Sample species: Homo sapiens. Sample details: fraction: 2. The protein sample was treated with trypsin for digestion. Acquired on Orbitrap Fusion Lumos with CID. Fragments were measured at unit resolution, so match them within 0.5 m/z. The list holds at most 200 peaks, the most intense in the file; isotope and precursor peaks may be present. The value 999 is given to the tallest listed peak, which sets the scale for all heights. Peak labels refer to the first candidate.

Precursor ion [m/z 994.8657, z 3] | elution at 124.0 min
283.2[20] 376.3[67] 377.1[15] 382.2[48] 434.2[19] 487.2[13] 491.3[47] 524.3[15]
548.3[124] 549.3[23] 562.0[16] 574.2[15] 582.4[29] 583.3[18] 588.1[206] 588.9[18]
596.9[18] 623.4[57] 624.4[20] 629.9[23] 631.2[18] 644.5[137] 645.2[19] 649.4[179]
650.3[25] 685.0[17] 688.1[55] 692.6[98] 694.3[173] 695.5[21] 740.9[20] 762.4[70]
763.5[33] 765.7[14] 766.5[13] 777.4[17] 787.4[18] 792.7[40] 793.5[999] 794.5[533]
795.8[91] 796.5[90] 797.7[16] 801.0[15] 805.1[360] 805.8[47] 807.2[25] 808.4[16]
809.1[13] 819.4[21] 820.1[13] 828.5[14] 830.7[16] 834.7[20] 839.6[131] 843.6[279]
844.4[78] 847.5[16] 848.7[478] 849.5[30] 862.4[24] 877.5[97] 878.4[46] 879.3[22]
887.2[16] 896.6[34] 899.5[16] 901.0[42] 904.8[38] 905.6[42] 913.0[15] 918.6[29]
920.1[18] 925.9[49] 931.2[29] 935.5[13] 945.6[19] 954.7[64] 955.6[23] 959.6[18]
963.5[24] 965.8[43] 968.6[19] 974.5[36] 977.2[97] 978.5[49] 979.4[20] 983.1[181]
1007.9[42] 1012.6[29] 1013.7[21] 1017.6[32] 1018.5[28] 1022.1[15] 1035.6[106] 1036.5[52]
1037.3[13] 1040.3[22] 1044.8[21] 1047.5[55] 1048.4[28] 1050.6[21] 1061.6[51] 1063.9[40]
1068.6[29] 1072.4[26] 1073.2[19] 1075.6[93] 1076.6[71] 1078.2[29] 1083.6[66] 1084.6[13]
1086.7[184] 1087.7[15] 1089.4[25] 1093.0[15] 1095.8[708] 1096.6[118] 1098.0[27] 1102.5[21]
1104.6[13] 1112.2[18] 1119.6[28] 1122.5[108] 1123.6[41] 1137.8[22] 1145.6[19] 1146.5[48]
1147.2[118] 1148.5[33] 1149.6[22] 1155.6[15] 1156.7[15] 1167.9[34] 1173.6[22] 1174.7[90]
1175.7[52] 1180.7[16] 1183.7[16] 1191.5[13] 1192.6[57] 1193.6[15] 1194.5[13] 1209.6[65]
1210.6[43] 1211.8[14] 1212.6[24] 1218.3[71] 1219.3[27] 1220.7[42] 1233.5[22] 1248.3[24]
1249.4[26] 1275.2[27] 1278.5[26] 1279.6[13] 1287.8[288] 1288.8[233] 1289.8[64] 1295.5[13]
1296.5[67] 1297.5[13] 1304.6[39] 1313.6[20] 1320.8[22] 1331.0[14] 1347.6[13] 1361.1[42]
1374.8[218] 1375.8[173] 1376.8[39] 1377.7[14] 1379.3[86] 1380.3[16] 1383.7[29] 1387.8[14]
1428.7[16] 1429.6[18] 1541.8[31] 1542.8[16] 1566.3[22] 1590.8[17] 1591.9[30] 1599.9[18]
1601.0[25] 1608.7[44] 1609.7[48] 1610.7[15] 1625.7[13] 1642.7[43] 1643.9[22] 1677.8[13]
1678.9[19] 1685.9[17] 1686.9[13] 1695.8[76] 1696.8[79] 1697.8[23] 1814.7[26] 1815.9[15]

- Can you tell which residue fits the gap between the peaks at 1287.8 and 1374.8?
  Peak-to-peak difference 87.0; matches serine (S), residue mass 87.0.

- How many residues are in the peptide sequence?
  It contains 25 residues.

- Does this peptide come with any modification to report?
  Yes, modified as follows: a TMT 6/10/11-plex tag on the N-terminus and a TMT 6/10/11-plex tag on K25.

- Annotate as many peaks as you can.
  376.3 (y1) | 491.3 (y2) | 548.3 (y3) | 649.4 (y4) | 762.4 (y5) | 877.5 (y6) | 978.5 (y7) | 1035.6 (y8) | 1122.5 (y9) | 1209.6 (y10) | 1383.7 (y12) | 692.6 (y12²⁺) | 1608.7 (y14) | 805.1 (y14²⁺) | 1695.8 (y15) | 848.7 (y15²⁺) | 954.7 (y17²⁺) | 1095.8 (y20²⁺) | 623.4 (b3) | 694.3 (b4) | 793.5 (b5) | 1075.6 (b8) | 1174.7 (b9) | 1287.8 (b10) | 644.5 (b10²⁺) | 1374.8 (b11) | 974.5 (b17²⁺) | 1017.6 (y8-H2O) | 839.6 (y15-H2O²⁺) | 1086.7 (y20-H2O²⁺) | 377.1 (y1 isotope) | 549.3 (y3 isotope) | 624.4 (b3 isotope) | 650.3 (y4 isotope) | 763.5 (y5 isotope) | 794.5 (b5 isotope) | 878.4 (y6 isotope) | 979.4 (y7 isotope) | 1036.5 (y8 isotope) | 1076.6 (b8 isotope) | 1123.6 (y9 isotope) | 1175.7 (b9 isotope) | 1210.6 (y10 isotope) | 1288.8 (b10 isotope) | 1375.8 (b11 isotope) | 1609.7 (y14 isotope) | 1696.8 (y15 isotope)

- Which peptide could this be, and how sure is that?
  {"[TMT6plex]-FFVAVPGQVISPQSSSSGTDLTGDK[TMT6plex]": "very strong, 99%"}

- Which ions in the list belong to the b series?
  b3, b4, b5, b8, b9, b10, b11 and b17.

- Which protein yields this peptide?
  C-Jun-amino-terminal kinase-interacting protein 4 (SPAG9, O60271), residues 1228 to 1252.

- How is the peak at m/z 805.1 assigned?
  The ion y14²⁺ accounts for m/z 805.1: the last 14 residues (PQSSSSGTDLTGDK), charge 2+.

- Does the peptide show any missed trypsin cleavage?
  Missed sites: 0.